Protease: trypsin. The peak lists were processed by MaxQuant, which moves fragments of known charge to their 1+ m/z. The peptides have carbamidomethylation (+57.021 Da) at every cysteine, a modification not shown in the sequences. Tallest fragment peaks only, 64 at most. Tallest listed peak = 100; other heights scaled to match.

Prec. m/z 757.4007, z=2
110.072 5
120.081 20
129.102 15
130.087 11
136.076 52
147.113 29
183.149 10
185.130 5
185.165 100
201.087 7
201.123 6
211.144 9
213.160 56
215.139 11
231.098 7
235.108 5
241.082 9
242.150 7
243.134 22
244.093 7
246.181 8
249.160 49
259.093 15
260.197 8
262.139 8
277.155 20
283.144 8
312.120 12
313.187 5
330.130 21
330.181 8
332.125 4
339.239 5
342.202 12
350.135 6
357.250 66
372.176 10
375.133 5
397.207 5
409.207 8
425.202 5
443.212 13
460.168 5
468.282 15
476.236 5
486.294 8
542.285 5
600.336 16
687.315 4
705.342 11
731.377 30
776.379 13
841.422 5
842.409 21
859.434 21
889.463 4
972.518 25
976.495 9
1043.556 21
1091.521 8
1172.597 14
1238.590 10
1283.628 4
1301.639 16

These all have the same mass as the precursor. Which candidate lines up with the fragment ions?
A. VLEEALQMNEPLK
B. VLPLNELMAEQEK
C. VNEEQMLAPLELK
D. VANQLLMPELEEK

VLEEALQMNEPLK, choice A. Series b and y, matched ions: 14 for A, 4 for B, 2 for C and 1 for D.

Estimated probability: 99%
Annotated peaks: 129.102 is y1-H2O; 130.087 is y1-NH3; 147.113 is y1; 183.149 is internal-PL-CO; 185.130 is internal-AL; 185.165 is a2; 201.087 is internal-EA; 211.144 is internal-PL; 213.160 is b2; 215.139 is internal-LE-CO; 231.098 is internal-EE-CO; 241.082 is internal-EE-H2O; 242.150 is internal-LQ; 243.134 is internal-LE; 244.093 is internal-NE; 259.093 is internal-EE; 260.197 is y2; 312.120 is internal-EEA-H2O; 313.187 is internal-ALQ; 330.130 is internal-EEA; 339.239 is y3-H2O; 342.202 is b3; 357.250 is y3; 372.176 is internal-LEE; 375.133 is internal-MNE; 443.212 is internal-LEEA; 468.282 is y4-H2O; 486.294 is y4; 542.285 is b5; 600.336 is y5; 731.377 is y6; 841.422 is y7-H2O; 842.409 is y7-NH3; 859.434 is y7; 972.518 is y8; 1043.556 is y9; 1172.597 is y10; 1283.628 is y11-H2O; 1301.639 is y11